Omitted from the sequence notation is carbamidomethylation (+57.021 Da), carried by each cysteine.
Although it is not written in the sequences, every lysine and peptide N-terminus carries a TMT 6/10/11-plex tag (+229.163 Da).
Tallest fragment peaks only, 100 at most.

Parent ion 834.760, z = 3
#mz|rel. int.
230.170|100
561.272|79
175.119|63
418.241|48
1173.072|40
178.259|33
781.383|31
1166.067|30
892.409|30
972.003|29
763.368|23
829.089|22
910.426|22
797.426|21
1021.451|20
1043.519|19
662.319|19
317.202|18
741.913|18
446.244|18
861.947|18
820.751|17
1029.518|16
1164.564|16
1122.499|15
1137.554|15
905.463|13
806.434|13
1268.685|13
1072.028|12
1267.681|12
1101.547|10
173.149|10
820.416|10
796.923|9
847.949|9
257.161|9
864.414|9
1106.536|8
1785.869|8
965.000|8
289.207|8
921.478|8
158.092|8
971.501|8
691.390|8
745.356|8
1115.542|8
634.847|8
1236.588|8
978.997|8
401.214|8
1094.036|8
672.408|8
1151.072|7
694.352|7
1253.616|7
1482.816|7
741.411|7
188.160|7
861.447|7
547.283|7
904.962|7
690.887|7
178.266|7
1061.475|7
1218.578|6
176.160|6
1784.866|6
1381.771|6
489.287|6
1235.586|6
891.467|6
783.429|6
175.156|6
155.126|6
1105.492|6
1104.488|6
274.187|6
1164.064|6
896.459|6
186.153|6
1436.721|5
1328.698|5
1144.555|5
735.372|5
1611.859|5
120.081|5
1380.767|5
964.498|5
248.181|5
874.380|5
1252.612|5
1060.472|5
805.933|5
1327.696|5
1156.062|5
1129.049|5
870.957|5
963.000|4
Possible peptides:
* SEDTTEETLKESFEGSVR, probability 0.99
Elemental formula: C100[13C]8H174N24[15N]2O41
Share of listed intensity explained: 59%
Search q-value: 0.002
Measured neutral mass: 2501.258 Da
Peptide ends: one end was not made by the enzyme
Order not fixed by the main ion series: G15-S16
Matched peaks:
imm. F 120.081
y1-NH3 158.092
y1 175.119
whole tag 230.170
y2-NH3 257.161
y2 274.187
a1 289.207
b1 317.202
y4-NH3 401.214
y4 418.241
b2 446.244
y5 547.283
b3 561.272
b4 662.319
y10++ 690.887
y10++ isotope 691.390
y6 694.352
a5 735.372
y11++ 741.411
b5-H2O 745.356
b5 763.368
y7 781.383
b10++ 796.923
y12-NH3++ 797.426
y12++ 805.933
prec-NH3+++ 829.089
b11++ 861.447
y13-NH3++ 861.947
a6 864.414
b6 892.409
b12++ 904.962
b12++ isotope 905.463
y8 910.426
y15++ 971.501
b7 1021.451
b8-H2O 1104.488
b8-H2O isotope 1105.492
b16-NH3++ 1106.536
b8 1122.499
b17-NH3++ 1156.062
b9 1235.586
b9 isotope 1236.588
y9 1267.681
y9 isotope 1268.685
y10 1380.767
y10 isotope 1381.771

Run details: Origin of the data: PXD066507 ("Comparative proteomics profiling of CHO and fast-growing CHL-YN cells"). Organism: Cricetulus griseus. Sample details: tmt channels: CHO-K1-IgG cells, CHL-YN-IgG cells, lung tissue (triplicates); fraction: 23. The digestion used trypsin. Which instrument and fragmentation? Orbitrap Fusion Lumos and HCD.